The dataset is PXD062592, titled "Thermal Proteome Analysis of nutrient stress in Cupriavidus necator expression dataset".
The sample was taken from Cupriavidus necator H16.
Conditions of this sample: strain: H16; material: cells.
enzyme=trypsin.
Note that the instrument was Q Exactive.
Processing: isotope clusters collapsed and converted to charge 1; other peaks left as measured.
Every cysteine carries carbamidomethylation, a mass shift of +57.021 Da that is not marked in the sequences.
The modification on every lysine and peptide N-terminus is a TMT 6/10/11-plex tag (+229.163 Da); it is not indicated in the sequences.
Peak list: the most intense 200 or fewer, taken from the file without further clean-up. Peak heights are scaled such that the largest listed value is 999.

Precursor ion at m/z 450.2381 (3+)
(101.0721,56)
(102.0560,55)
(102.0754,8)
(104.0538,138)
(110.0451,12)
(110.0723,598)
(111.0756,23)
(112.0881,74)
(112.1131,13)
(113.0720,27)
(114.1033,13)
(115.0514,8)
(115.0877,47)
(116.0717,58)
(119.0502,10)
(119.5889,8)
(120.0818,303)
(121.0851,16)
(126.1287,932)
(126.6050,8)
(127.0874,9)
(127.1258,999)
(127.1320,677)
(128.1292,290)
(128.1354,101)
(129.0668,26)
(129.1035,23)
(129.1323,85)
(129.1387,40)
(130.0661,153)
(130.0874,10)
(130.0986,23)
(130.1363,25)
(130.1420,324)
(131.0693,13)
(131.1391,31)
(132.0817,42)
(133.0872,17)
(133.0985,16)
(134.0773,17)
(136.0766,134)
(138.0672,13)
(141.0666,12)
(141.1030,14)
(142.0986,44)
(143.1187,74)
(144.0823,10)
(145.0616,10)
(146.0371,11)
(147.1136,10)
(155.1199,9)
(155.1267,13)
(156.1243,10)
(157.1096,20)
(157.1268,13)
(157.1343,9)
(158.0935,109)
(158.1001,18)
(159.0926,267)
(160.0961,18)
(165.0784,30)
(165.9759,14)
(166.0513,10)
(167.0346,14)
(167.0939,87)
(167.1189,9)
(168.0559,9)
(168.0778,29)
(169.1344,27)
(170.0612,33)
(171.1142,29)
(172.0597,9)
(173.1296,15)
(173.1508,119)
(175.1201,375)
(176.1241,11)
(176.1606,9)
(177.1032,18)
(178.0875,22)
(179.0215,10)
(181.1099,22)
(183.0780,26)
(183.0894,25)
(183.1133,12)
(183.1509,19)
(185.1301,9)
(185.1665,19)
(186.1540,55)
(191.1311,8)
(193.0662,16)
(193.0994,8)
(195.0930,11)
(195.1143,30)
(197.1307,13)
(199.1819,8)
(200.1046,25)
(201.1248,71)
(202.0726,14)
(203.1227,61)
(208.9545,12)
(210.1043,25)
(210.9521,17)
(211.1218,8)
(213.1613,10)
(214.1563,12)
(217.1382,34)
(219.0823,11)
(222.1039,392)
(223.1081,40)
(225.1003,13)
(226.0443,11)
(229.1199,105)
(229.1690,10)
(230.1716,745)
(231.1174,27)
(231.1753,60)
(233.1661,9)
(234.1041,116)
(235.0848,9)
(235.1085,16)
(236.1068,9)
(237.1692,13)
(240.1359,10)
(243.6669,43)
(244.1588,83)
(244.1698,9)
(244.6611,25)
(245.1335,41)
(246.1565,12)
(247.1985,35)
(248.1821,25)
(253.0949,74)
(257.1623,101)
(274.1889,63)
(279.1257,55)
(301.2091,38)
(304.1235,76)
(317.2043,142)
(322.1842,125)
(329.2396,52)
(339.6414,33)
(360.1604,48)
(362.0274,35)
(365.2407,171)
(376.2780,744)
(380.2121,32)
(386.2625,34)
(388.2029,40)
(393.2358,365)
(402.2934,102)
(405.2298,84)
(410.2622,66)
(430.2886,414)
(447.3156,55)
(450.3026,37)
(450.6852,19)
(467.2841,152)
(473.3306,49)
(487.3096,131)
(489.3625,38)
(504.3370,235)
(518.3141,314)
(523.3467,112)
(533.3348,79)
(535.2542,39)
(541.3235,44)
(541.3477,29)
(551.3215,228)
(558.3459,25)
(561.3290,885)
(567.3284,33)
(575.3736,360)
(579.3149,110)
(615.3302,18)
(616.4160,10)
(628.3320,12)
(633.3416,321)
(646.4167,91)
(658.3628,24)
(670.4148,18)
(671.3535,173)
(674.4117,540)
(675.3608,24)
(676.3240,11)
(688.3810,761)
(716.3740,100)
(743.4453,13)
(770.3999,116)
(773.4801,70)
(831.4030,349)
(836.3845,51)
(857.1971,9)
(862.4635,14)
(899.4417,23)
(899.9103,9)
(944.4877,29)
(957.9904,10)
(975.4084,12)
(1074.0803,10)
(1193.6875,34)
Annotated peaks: M immonium at 104.05, H immonium at 110.07, H immonium iso1 at 111.08, R-NH3 immonium at 112.09, tag reporter at 126.13, tag reporter at 127.13, tag reporter at 127.13, tag reporter at 128.13, tag reporter at 128.14, tag reporter at 129.13, tag reporter at 129.14, tag reporter at 130.14, tag reporter at 130.14, tag reporter at 131.14, Y immonium at 136.08, y(1)-H2O at 157.11, y(1)-NH3 at 158.09, W immonium at 159.09, W immonium iso1 at 160.10, y(1) at 175.12, y(1) iso1 at 176.12, whole tag at 230.17, whole tag iso1 at 231.18, y(2)-NH3 at 257.16, y(2) at 274.19, DLM internal at 360.16, a(1) at 365.24, y(3)-NH3 at 388.20, b(1) at 393.24, y(3) at 405.23, y(4) at 518.31, a(2) at 551.32, b(2) at 579.31, y(5)-H2O at 615.33, y(5) at 633.34, a(3) at 688.38, b(3) at 716.37, y(6) at 770.40, b(4) at 831.40, b(5) at 944.49
Proposed sequence: YWHDLMVR (0.99)
PTMs: only the fixed ones
Precursor mass error: -2.7 ppm
Residues the ladder does not order: none